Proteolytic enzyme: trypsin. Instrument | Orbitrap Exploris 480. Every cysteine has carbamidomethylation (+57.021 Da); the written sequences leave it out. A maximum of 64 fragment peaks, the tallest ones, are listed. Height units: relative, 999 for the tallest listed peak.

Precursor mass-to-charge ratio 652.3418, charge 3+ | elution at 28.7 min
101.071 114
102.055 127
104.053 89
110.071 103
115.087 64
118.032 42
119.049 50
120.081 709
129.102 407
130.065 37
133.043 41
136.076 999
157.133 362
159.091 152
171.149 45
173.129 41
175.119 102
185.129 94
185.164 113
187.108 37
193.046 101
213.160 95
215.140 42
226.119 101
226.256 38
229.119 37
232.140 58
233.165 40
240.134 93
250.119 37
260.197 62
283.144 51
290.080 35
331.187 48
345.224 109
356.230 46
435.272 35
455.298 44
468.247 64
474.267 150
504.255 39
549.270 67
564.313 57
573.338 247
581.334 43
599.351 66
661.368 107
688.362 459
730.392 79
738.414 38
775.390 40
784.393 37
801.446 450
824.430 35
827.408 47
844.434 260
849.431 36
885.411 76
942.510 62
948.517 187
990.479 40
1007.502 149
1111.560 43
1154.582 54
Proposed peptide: KQVVSGMNYFLDVELGR (very high)
Elemental formula: C87H139N23O26S | Calculated monoisotopic mass: 1953.9982 Da | Mass error: +2.7 ppm | Backbone bonds with an ion: 13 of 16 | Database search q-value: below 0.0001 | Precursor neutral mass: 1954.004 Da | Stretches of unproven order: K1-V3, S5-G6
Ion assignments:
  175.119 y1
  232.140 y2
  345.224 y3
  474.267 y4
  573.338 y5
  688.362 y6
  801.446 y7
  948.517 y8
  356.230 b3
  455.298 b4
  599.351 b6
  730.392 b7
  844.434 b8
  1007.502 b9
  504.255 b9++
  240.134 b2-NH3
  120.081 b2-H2O++
  827.408 b8-NH3
  990.479 b9-NH3
  187.108 internal VS
  229.119 internal LD
  101.071 immonium Q
  102.055 immonium E
  104.053 immonium M
  136.076 immonium Y